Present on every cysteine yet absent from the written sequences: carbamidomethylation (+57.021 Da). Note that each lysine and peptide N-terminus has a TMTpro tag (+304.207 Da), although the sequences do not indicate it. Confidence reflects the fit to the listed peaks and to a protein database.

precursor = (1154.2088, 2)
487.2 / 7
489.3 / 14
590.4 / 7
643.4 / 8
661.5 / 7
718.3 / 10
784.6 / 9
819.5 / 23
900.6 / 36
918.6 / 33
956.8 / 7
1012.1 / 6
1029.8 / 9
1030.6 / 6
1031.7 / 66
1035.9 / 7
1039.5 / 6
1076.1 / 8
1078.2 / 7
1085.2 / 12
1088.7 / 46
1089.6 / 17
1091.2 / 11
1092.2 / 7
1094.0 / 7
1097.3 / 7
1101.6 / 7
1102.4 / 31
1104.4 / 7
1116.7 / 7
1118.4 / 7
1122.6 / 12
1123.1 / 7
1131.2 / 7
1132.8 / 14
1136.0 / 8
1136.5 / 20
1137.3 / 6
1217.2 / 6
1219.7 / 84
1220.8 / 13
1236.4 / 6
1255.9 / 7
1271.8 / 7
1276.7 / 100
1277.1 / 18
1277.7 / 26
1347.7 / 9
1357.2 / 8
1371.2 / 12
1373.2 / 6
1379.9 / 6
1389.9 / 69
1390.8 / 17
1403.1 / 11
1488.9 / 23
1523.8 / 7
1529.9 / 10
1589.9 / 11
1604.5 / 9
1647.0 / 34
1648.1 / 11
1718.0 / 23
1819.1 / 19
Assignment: ALTAGTVLGPPQIALLAAIGR [99%]
Chemical formula: C99[13C]7H184N26[15N]2O28; Precursor error: +0.9 ppm; Cleavages seen: 11 of 20; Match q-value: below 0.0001; From protein: Molybdopterin molybdenumtransferase (KY5_3382c, A0A291Q9C8); Residues: 180-200; Species: Streptomyces formicae
Peak identities: 487.2: y5, 784.6: y8, 1122.6: y11, 1219.7: y12, 1276.7: y13, 1389.9: y14, 1488.9: y15, 1589.9: y16, 1647.0: y17, 1718.0: y18, 1819.1: y19, 489.3: b2, 590.4: b3, 661.5: b4, 718.3: b5, 819.5: b6, 918.6: b7, 1031.7: b8, 1088.7: b9, 643.4: b4-H2O, 900.6: b7-H2O, 1089.6: b9 isotope, 1220.8: y12 isotope, 1390.8: y14 isotope, 1648.1: y17 isotope

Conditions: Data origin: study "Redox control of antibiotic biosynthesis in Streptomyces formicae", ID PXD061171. In terms of species, the sample is from Streptomyces formicae. Recorded for this sample: material: whole-cell biomass; medium: SFM agar; time: 5 days growth. The digestion used trypsin. Instrument and fragmentation method: Orbitrap Eclipse, CID. Low-resolution MS/MS; allow 0.5 m/z on fragment masses.